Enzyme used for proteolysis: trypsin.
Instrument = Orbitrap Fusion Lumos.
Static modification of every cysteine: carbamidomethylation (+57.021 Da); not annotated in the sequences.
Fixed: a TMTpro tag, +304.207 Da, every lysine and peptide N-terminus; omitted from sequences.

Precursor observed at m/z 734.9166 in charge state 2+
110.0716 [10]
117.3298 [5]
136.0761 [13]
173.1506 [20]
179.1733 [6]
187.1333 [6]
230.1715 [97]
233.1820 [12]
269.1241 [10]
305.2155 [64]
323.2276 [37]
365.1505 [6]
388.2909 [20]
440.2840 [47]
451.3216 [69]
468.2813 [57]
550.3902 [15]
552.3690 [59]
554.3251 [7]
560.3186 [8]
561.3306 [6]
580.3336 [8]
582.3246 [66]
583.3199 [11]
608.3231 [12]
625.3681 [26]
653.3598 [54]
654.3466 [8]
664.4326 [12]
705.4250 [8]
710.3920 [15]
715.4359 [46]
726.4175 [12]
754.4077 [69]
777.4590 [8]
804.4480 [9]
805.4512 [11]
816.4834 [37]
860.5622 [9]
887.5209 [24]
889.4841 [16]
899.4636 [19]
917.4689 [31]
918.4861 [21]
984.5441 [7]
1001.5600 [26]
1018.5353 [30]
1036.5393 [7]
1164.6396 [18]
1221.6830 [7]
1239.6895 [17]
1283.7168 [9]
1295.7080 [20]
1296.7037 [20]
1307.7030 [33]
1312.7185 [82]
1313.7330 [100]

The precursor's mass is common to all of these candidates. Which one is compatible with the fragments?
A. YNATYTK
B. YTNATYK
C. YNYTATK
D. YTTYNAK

Result: A, YNATYTK.

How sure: strong, 90%
Fragment ions: 136.0761 (Y immonium), 305.2155 (intact tag), 440.2840 (a1), 451.3216 (y1), 468.2813 (b1), 552.3690 (y2), 554.3251 (a2), 582.3246 (b2), 625.3681 (a3), 653.3598 (b3), 715.4359 (y3), 726.4175 (parent-NH3²⁺), 754.4077 (b4), 816.4834 (y4), 887.5209 (y5), 889.4841 (a5), 899.4636 (b5-H2O), 917.4689 (b5), 984.5441 (y6-NH3), 1001.5600 (y6)